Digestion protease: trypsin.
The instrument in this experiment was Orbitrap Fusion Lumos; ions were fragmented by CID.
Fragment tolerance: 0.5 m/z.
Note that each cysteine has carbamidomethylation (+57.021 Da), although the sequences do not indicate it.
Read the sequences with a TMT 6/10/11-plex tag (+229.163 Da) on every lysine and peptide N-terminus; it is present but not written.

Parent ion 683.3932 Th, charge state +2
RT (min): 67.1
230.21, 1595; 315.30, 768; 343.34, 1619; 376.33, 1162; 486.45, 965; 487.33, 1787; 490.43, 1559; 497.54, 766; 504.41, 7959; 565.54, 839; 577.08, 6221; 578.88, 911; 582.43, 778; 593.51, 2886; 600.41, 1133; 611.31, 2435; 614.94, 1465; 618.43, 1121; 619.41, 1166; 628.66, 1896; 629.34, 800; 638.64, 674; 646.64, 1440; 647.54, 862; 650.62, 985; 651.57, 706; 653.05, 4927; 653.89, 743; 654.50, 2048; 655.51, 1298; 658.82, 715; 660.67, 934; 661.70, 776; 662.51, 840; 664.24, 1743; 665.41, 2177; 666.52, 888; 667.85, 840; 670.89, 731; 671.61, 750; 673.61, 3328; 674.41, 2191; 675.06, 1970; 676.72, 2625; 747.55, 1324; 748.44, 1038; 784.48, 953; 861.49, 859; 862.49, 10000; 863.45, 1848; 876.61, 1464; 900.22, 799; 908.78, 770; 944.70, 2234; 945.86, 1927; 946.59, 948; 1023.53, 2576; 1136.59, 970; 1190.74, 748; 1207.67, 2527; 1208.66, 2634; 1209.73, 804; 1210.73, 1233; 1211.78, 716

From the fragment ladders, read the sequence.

Taking the precursor at m/z 683.3932 with its charge of 2+, we get a neutral mass of 1364.772 Da.

Stepping through the y ions from the C-terminus, beginning from water plus a proton (19.018):
y1 376.33: +357.31 = K(+229.16)
y2 504.41: +128.08 = Q
y3 619.41: +115.00 = D
y4 748.44: +129.03 = E
y5 876.61: +128.17 = Q
y6 1023.53: +146.92 = F
Mass difference, last y ion to MH+: 342.25 = L/I with the terminal +229.16

Series: b; read from: N-terminus; start: a proton (1.007):
b1 343.34: +342.33 = L/I with the terminal +229.16
b2 490.43: +147.09 = F
b3 618.43: +128.00 = Q
b4 747.55: +129.12 = E
b5 862.49: +114.94 = D
Gap between the last b ion and the whole peptide (MH+, less water): 485.28 = a gap that could be K(+229.16) + Q

Match = LFQEDQK, mass (calc.) = 1364.771 Da. Caveat: nothing in these steps tells L from I.

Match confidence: almost certain, 99%
Fragment ions:
862.49 b5
504.41 y2
1023.53 y6
863.45 b5 iso1
487.33 y2-17
343.34 b1
490.43 b2
876.61 y5
747.55 b4
619.41 y3
376.33 y1
600.41 b3-18
618.43 b3
748.44 y4
486.45 y2-18
315.30 a1